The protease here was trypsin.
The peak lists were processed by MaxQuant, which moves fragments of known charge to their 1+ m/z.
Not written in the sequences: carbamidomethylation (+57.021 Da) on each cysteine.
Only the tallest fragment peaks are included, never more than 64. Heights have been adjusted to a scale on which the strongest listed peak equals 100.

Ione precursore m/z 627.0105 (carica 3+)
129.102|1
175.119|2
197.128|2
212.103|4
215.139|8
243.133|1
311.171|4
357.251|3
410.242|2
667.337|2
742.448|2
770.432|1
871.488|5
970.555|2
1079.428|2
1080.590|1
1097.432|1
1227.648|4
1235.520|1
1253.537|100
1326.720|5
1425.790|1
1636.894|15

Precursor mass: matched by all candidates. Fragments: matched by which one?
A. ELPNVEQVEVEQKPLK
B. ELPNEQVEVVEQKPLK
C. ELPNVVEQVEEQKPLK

Best fit: C

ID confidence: confident, 99%
Peak labels: y14 at 1636.894, a2 at 215.139, y11 at 1326.720, y7 at 871.488, y10 at 1227.648, int(PNV) at 311.171, y3 at 357.251, int(PNVVEQ) at 667.337, y6 at 742.448, y8 at 970.555, int(PNVV) at 410.242, y12 at 1425.790, y13 2+ at 770.432, y9-H2O at 1080.590, y1-H2O at 129.102, b2 at 243.133